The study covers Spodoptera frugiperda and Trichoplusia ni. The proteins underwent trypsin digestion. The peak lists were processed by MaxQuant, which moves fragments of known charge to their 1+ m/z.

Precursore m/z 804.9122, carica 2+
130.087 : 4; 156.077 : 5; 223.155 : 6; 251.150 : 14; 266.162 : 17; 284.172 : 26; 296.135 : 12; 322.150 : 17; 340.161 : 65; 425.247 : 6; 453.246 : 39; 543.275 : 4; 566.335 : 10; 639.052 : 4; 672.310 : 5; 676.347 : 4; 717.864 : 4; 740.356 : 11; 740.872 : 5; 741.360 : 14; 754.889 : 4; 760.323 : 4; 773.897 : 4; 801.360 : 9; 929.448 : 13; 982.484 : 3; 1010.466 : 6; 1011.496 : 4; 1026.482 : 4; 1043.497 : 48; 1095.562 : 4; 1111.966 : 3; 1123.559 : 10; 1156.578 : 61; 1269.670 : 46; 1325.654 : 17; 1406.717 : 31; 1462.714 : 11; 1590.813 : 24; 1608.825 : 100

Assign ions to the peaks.
y2 284.172
y4 543.275
y5 672.310
y6 801.360
y7 929.448
y8 1043.497
y9 1156.578
y10 1269.670
y11 1406.717
b3 340.161
b4 453.246
b5 566.335
b11 1325.654
b12 1462.714
y1-NH3 130.087
y2-H2O 266.162
y8-NH3 1026.482
b3-H2O 322.150
precursor 1608.825
HL-CO internal 223.155
HL internal 251.150

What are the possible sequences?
{"TTHLINKEEC[Carbamidomethyl]VHK": 0.99}

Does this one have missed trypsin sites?
Cleavage was missed after K7, for a total of 1.